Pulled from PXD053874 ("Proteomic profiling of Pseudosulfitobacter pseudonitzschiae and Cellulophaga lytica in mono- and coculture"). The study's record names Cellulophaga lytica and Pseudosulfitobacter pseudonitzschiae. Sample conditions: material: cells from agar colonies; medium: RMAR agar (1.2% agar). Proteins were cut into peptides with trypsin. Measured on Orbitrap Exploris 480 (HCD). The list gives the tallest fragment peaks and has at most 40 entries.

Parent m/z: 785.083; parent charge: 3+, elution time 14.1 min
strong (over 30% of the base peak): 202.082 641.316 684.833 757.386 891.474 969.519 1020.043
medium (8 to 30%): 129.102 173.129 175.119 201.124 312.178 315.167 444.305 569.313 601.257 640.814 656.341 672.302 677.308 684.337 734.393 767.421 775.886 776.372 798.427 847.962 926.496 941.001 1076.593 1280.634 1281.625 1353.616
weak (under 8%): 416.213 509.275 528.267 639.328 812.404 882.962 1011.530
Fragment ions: 175.119 -> y1 +R, 444.305 -> y3 +IR, 734.393 -> y12²⁺, 798.427 -> y13²⁺ +Q, 847.962 -> y14²⁺ +V, 891.474 -> y15²⁺ +S, 941.001 -> y16²⁺ +V, 969.519 -> y17²⁺ +G, 1020.043 -> y18²⁺ +T, 1076.593 -> y19²⁺ +L, 202.082 -> b2 +SN, 315.167 -> b3 +L, 416.213 -> b4 +T, 882.962 -> y15-NH3²⁺, 1011.530 -> y18-NH3²⁺
Leading candidate: SNLTGVSVQTSQNNVHKDIRR
Certainty: 99%
Other candidates: nothing close
Modified residues: none | Molecular formula: C96H165N35O34 | Bonds covered: 10 of 20 | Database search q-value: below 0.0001 | Protein: Carbohydrate binding family 6 (Celly_3114, F0RDX6) | Position in protein: 442-462 | Observed mass: 2352.227 Da | Order not fixed by the main ion series: S1-N2, T10-D18, I19-R20